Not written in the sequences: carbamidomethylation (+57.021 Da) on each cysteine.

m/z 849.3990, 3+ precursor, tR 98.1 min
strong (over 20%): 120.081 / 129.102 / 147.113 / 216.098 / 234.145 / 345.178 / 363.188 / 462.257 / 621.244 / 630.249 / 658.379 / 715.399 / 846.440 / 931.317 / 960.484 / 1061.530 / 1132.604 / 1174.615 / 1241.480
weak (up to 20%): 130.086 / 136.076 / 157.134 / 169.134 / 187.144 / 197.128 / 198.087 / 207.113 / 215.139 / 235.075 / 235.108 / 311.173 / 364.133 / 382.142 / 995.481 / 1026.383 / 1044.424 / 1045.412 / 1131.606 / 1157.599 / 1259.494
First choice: FSM[Oxidation]SSEMDLNTLLTNMGPVVESK
Confidence: firm, 98%
Modified residues: oxidation on M3 | Mass error: +0.1 ppm | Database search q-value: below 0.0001 | Protein match: Angiotensinogen (agt, A0A8C4E112) | Protein positions: 361-383 | Organism: Dicentrarchus labrax | Order taken from the database: F1-S2, S4-D8, L9-T11, P18-V19
Explained peaks: 120.08 imm(F) | 129.10 y1-H2O | 130.09 y1-NH3 | 147.11 y1 | 169.13 PV-CO internal | 187.14 TL-CO internal | 197.13 PV internal | 198.09 NT-H2O internal | 207.11 a2 | 215.14 TL internal | 216.10 NT internal | 234.15 y2 | 235.08 SM[Oxidation] internal | 235.11 b2 | 345.18 y3-H2O | 363.19 y3 | 364.13 b3-H2O | 382.14 b3 | 462.26 y4 | 658.38 y6 | 715.40 y7 | 846.44 y8 | 931.32 b8 | 960.48 y9 | 1026.38 b9-H2O | 1061.53 y10 | 1157.60 y11-NH3 | 1174.62 y11 | 1241.48 b11-H2O | 1259.49 b11

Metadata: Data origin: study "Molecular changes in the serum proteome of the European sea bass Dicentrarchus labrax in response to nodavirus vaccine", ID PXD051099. Source species: Dicentrarchus labrax. Conditions of this sample: material: blood serum. The digestion used trypsin. Instrument for these spectra: Orbitrap Exploris 480.